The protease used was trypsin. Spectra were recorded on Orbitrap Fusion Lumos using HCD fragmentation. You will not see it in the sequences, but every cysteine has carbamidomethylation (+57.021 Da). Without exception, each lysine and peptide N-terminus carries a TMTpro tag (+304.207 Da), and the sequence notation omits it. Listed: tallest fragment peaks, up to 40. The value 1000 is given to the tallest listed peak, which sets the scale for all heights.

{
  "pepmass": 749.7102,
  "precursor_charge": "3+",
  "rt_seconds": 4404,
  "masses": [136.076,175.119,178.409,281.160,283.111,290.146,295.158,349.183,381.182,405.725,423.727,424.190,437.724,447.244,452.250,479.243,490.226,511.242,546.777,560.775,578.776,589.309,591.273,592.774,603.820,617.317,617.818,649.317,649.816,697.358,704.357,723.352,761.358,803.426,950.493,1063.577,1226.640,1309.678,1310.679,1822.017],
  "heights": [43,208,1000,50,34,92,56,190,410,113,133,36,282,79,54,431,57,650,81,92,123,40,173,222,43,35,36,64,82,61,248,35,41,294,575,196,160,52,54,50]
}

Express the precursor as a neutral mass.
2246.109 Da, the result of (m/z minus 1.00728) times 3.

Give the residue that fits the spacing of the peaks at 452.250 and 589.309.
Spacing 137.059 -> histidine (H), residue mass 137.059.

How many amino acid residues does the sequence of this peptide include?
Length: 16 residues.

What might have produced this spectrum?
M(+15.99)HGDLM(+15.99)YLFVITAEDR, 99%

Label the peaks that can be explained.
y1 = 175.119 | y2 = 290.146 | y4 = 490.226 | y5 = 591.273 | y6 = 704.357 | y7 = 803.426 | y8 = 950.493 | y9 = 1063.577 | y10 = 1226.640 | b1 = 452.250 | b2 = 589.309 | b2^2 = 295.158 | b4 = 761.358 | b4^2 = 381.182 | b5^2 = 437.724 | b6^2 = 511.242 | b7^2 = 592.774 | b8^2 = 649.317 | y11-CH4SO = 1309.678 | b4-CH4SO = 697.358 | int LM(+15.99)Y = 424.190 | immonium Y = 136.076 | b8^2+i = 649.816 | y11-CH4SO+i = 1310.679

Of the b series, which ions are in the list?
b1, b2, b4, b5, b6, b7 and b8.

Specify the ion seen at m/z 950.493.
The identity of the m/z 950.493 peak is y8: the last 8 residues (FVITAEDR), charge 1+.

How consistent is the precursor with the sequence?
The m/z should be 749.7085 in theory, so the error is +2.3 ppm.